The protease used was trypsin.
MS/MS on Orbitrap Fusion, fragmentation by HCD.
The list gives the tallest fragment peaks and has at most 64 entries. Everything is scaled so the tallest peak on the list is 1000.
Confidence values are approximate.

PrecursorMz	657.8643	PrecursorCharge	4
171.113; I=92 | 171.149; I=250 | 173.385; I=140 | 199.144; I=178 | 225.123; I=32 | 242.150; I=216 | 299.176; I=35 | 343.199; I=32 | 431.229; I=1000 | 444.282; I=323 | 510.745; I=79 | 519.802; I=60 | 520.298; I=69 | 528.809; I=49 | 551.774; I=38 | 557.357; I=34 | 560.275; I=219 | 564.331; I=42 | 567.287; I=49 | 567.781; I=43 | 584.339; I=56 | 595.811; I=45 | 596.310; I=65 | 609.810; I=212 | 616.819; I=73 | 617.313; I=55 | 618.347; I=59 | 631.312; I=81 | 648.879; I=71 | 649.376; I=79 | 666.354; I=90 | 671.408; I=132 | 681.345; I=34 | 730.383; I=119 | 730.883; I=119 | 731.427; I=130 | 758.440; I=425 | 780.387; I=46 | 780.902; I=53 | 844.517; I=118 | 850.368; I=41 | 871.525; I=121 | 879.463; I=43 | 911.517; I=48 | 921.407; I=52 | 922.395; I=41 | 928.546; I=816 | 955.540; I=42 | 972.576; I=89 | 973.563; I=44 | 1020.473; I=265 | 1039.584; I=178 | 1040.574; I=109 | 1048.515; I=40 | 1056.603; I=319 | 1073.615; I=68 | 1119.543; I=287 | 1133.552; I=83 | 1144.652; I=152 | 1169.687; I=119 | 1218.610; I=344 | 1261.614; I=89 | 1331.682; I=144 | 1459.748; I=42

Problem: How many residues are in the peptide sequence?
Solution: 25 residues long.

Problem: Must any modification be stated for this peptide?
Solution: No reportable modification.

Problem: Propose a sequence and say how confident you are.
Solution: {"VVGTDPNHDIAVLQIQGLSNLPTVK": "99%"}

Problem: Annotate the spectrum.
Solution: 444.282 [y4] | 671.408 [y6] | 758.440 [y7] | 871.525 [y8] | 928.546 [y9] | 1056.603 [y10] | 528.809 [y10^2+] | 1169.687 [y11] | 649.376 [y12^2+] | 973.563 [y18^2+] | 199.144 [b2] | 1048.515 [b10] | 1119.543 [b11] | 560.275 [b11^2+] | 1218.610 [b12] | 609.810 [b12^2+] | 1331.682 [b13] | 666.354 [b13^2+] | 1459.748 [b14] | 730.383 [b14^2+] | 879.463 [b17^2+] | 911.517 [y9-NH3] | 1039.584 [y10-NH3] | 519.802 [y10-H2O^2+] | 520.298 [y10-NH3^2+] | 171.149 [a2] | 171.113 [internal AV] | 242.150 [internal LQ] | 730.883 [b14^2+ isotope]

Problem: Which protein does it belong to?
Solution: Putative serine protease HtrA (htrA, A0A0D8FYJ5), residues 272 to 296.